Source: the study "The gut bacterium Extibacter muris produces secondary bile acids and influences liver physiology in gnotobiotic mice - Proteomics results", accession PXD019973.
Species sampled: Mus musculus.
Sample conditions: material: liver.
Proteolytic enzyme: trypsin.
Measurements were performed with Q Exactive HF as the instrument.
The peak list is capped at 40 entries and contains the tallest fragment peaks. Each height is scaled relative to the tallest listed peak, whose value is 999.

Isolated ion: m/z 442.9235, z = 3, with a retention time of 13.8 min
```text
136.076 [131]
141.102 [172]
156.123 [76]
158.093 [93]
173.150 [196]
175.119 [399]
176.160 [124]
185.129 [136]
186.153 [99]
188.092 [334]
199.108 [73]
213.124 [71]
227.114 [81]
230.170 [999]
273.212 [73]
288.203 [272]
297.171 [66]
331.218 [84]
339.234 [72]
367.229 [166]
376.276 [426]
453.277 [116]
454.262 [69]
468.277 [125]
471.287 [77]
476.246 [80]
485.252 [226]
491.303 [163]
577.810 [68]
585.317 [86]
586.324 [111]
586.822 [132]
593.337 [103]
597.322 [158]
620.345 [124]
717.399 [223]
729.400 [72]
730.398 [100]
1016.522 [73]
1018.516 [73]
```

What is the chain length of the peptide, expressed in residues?
7 amino acid residues.

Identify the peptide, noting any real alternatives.
[TMT6plex]-HSRPEDK[TMT6plex]
Confidence: 0.99
Competing matches: none in contention

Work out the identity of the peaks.
230.170 intact tag, 297.171 b3-NH3²⁺, 339.234 a1, 367.229 b1, 376.276 y1, 454.262 b2, 476.246 b6²⁺, 491.303 y2, 593.337 b3-NH3, 620.345 y3, 717.399 y4